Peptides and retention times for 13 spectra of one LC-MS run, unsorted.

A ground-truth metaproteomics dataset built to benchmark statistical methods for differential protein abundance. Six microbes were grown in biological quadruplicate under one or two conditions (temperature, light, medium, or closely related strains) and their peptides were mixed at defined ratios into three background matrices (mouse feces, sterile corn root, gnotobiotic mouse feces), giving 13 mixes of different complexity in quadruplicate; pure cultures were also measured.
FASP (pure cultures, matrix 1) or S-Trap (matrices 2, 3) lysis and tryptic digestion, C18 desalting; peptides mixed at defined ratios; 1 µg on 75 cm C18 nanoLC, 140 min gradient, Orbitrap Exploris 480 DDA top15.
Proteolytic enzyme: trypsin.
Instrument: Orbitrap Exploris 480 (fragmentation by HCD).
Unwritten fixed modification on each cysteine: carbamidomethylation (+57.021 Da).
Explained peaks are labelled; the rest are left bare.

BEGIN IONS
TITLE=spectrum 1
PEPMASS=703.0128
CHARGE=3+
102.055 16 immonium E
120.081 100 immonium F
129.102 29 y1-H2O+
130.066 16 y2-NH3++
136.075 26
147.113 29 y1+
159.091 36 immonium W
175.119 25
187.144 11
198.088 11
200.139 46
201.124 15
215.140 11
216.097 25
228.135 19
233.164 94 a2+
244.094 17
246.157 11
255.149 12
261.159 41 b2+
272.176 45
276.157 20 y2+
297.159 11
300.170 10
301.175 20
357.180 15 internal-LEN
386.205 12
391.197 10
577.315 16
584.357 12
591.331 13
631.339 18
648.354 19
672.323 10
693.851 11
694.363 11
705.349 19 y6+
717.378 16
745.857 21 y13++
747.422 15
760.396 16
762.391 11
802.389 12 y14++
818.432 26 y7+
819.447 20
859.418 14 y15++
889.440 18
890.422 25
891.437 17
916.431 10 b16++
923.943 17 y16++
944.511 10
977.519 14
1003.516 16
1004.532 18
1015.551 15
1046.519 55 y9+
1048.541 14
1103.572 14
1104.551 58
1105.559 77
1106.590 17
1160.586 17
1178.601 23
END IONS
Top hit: FLENLGSWNPMLAKDDEK (0.99)
Eluted at 108.4 min

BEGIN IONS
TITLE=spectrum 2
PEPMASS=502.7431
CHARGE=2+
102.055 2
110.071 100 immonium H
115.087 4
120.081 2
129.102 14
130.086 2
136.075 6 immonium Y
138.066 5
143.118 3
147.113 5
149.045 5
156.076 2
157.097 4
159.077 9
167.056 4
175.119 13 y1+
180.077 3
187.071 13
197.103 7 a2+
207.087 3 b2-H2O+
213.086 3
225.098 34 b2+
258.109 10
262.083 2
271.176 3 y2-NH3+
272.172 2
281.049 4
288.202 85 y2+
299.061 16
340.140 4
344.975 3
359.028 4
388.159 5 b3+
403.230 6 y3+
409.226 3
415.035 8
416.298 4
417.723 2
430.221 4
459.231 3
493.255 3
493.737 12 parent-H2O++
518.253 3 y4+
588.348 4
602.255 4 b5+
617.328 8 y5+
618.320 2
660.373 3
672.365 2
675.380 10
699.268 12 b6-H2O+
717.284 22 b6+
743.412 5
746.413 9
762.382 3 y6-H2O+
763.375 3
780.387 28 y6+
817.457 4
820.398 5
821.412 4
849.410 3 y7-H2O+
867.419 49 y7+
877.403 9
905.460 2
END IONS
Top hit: HSYVDDIR (0.99)
Eluted at 45.6 min

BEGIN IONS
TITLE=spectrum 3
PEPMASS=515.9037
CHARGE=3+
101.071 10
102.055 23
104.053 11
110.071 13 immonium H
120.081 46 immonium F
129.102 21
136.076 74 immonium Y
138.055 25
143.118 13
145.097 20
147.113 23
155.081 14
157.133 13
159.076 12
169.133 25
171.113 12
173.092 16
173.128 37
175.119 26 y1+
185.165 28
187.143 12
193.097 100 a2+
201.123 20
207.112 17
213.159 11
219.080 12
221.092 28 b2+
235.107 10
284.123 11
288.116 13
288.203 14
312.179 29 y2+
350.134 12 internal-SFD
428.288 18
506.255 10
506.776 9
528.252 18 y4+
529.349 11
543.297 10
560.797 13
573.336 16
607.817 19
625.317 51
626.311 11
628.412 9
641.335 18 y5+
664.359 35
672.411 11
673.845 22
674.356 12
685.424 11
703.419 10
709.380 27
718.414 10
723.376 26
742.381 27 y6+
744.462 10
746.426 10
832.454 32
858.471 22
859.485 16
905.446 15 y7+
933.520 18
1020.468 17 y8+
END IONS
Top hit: GYASFDYTLTDHR (0.99)
Eluted at 73.5 min

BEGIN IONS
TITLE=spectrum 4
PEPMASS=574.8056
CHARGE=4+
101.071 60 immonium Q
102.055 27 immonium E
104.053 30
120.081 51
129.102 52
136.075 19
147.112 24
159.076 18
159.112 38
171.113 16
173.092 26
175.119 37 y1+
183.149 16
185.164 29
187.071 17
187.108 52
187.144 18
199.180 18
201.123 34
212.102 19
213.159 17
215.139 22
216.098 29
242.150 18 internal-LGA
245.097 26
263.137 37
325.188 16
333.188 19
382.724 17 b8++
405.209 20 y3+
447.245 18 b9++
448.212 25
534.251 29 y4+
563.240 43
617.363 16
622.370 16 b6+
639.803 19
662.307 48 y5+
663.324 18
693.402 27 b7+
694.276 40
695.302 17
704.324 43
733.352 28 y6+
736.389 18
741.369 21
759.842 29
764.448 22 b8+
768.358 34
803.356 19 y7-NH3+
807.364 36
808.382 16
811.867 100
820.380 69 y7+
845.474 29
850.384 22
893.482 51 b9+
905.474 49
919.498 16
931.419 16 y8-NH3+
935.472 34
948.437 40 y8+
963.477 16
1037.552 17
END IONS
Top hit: GRPLPTAAELGATLQSAQETER (0.99)
Probably mixed in: VSQEDLDKLMDDASR, 3+, precursor 574.60. Ions: b2+ = 187.108, y3+ = 333.188, y4+ = 448.212, y5+ = 563.240, y7+ = 807.364
Eluted at 84.7 min

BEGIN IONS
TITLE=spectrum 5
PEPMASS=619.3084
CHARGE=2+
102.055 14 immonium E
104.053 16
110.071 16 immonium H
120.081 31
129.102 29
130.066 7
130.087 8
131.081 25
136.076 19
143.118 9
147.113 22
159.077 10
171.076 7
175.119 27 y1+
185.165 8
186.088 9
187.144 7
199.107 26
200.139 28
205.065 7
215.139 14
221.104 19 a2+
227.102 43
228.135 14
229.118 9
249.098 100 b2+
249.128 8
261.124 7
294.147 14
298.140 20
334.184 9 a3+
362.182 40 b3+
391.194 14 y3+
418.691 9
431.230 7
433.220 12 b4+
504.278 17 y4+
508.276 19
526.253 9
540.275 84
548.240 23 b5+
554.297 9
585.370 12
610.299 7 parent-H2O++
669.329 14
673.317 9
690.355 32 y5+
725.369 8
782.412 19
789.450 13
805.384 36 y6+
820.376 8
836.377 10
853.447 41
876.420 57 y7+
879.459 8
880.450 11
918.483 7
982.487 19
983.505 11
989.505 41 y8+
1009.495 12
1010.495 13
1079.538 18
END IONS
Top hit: (pyro)-QHLADWLSER (0.90)
Probably mixed in: SAPEALDFIM(ox)K, 2+, precursor 619.31. Ions: y1+ = 147.113, b2+ = 159.077, y2+ = 294.147, y4+ = 554.297, y5+ = 669.329, y6+ = 782.412, y7+ = 853.447, y8+ = 982.487, y9+ = 1079.538
Eluted at 95.7 min

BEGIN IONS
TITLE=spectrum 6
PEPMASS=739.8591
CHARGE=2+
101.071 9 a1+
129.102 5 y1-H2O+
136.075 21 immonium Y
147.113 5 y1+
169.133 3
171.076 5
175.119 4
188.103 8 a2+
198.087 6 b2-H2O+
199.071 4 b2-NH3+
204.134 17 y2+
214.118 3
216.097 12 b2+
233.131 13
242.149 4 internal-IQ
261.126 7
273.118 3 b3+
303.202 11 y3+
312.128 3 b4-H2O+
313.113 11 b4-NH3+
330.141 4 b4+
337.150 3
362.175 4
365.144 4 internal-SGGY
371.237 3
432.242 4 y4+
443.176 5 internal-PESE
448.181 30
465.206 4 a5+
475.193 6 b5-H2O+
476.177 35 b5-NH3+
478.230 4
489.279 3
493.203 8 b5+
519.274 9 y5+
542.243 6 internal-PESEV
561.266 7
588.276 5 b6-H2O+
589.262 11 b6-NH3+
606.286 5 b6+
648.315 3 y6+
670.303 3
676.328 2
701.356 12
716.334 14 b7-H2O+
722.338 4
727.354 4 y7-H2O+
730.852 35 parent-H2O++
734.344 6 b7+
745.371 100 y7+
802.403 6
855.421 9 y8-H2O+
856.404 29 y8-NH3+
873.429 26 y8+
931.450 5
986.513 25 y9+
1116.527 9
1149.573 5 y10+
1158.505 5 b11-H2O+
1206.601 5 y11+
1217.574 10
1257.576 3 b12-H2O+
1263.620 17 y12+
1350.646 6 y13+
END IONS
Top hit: QSGGYIQPESEVGK (0.99)
Eluted at 54.1 min

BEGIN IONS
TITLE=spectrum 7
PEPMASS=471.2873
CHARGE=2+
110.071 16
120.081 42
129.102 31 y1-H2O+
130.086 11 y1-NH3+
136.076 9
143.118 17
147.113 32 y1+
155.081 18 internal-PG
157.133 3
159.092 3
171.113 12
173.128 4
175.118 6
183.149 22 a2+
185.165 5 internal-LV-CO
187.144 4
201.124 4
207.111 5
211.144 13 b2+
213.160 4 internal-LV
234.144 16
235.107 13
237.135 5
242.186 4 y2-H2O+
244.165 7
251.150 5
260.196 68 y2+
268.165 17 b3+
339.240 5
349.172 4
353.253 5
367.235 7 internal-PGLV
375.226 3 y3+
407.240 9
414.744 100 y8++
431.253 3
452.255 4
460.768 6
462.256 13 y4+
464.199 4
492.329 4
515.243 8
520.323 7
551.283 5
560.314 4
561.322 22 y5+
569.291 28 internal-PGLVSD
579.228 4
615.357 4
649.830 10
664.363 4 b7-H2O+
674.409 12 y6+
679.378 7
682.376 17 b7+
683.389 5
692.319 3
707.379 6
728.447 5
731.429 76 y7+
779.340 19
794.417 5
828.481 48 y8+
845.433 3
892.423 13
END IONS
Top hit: LPGLVSDLK (0.99)
Probably mixed in: LGLVHISIDDDSK, 3+, precursor 471.25. Ions: b2+ = 171.113, y2+ = 234.144, y3+ = 349.172, y4+ = 464.199, b5+ = 520.323, y5+ = 579.228, y7+ = 779.340, y8+ = 892.423
Eluted at 79.5 min

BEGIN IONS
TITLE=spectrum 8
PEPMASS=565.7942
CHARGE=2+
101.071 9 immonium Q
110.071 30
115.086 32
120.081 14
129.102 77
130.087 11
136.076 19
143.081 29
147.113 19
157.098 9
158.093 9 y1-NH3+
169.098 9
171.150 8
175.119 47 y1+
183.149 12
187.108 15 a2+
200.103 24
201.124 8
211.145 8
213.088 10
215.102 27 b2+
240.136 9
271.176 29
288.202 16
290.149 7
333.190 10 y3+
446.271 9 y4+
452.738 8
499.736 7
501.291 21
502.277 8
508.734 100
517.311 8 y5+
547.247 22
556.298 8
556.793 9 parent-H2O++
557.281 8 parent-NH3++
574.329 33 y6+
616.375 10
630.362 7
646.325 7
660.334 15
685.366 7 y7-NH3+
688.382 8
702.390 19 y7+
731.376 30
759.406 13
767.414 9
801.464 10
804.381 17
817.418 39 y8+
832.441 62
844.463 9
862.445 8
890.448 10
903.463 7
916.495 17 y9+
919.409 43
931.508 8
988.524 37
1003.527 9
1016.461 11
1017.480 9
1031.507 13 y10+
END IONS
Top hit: VDVDQGALASR (0.99)
Probably mixed in: AAGVTDIQEVK, 2+, precursor 565.81. Ions: b2+ = 143.081, y1+ = 147.113, b3+ = 200.103, y7+ = 832.441, y8+ = 931.508, y9+ = 988.524
Eluted at 55.1 min

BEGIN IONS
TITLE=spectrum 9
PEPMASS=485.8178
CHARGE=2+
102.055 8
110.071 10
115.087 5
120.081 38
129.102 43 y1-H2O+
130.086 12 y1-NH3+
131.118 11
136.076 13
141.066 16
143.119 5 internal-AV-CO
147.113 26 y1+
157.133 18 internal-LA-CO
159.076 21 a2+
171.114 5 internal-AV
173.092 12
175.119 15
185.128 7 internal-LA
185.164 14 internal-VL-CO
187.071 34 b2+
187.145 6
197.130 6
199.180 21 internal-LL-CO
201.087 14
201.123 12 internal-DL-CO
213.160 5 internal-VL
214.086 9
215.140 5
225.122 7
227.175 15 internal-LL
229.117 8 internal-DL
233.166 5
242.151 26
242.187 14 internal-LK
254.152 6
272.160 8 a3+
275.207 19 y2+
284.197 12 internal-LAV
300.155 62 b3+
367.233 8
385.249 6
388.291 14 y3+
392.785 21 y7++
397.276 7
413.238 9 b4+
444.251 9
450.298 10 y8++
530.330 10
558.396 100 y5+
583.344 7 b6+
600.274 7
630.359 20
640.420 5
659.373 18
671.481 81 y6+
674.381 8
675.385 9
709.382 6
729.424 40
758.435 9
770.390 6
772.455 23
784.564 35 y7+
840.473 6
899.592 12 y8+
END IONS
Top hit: ADLLAVLKK (0.99)
Eluted at 75.2 min

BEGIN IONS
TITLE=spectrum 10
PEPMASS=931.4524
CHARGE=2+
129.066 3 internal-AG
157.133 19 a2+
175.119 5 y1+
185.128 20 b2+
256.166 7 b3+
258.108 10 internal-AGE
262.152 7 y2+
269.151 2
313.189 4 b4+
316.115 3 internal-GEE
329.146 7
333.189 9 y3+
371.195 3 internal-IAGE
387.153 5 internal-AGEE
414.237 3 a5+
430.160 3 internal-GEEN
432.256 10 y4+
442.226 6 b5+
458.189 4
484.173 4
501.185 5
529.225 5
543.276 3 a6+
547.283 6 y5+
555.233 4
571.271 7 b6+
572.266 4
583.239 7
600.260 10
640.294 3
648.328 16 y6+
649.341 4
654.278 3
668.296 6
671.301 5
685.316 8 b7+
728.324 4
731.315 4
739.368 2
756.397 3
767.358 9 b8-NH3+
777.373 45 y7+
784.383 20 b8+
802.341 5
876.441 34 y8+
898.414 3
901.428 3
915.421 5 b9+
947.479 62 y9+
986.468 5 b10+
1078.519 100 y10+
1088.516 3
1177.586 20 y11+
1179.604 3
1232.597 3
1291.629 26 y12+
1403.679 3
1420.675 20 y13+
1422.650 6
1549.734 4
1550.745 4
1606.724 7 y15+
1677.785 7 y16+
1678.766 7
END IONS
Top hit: AIAGEENVMAVETDVASR (0.99)
Eluted at 87.5 min

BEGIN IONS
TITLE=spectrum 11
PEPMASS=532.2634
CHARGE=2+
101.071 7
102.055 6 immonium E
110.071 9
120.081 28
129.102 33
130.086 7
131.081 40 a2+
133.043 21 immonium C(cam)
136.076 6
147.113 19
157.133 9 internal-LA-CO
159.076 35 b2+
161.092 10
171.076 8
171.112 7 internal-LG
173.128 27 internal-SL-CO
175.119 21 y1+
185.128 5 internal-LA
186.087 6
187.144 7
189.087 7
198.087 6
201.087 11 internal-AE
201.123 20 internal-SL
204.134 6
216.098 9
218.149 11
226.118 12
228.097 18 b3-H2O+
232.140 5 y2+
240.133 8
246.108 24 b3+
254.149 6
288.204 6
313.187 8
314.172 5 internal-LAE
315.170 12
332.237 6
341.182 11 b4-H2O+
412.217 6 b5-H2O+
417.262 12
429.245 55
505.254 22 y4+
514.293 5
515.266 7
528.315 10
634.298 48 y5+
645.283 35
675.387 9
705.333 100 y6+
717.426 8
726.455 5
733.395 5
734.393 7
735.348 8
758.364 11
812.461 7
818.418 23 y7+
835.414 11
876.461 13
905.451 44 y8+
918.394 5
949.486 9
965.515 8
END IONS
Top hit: SASLAECLGR (0.99)
Eluted at 57.4 min

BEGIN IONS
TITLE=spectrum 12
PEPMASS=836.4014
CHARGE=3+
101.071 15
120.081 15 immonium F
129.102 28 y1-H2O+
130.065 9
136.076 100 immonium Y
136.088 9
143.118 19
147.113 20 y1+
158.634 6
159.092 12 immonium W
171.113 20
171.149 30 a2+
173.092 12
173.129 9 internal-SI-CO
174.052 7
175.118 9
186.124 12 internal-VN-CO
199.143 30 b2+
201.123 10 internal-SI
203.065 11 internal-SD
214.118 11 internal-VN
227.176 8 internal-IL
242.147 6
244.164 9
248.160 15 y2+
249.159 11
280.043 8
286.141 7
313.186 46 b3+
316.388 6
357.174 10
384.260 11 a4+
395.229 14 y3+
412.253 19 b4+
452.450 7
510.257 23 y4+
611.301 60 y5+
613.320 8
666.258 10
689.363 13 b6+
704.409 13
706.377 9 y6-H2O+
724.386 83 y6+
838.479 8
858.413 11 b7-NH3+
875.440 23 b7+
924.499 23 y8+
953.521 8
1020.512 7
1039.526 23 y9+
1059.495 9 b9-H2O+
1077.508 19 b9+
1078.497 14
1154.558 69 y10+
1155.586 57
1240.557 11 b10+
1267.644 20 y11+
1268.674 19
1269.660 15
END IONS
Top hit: VVNVYNWSDYIDDSILTDFTK (0.99)
Eluted at 128.7 min

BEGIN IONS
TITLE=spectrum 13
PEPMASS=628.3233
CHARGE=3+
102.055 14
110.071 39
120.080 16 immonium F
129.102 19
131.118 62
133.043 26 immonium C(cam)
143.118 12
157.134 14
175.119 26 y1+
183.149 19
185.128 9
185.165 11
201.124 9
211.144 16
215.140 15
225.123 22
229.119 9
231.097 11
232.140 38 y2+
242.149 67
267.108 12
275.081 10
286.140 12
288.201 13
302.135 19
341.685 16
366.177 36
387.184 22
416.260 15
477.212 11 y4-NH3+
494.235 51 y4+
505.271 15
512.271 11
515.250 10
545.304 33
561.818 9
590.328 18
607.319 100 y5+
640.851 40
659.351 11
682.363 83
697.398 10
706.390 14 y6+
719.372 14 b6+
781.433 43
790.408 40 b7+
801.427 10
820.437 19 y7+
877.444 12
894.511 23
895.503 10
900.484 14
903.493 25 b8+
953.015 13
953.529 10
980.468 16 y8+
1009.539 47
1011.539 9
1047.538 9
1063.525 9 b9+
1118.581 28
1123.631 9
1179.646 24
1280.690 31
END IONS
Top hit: KFNTDLALCNVIFDGR (0.99)
Probably mixed in: LQVEHPITEAITGIDLVHEQIR, 4+, precursor 628.59. Ions: b2+ = 242.149, y2+ = 288.201, y3+ = 416.260, y4+ = 545.304, y5+ = 682.363, y6+ = 781.433, y7+ = 894.511, y8+ = 1009.539, b10+ = 1118.581, y10+ = 1179.646, y11+ = 1280.690
Eluted at 104.2 min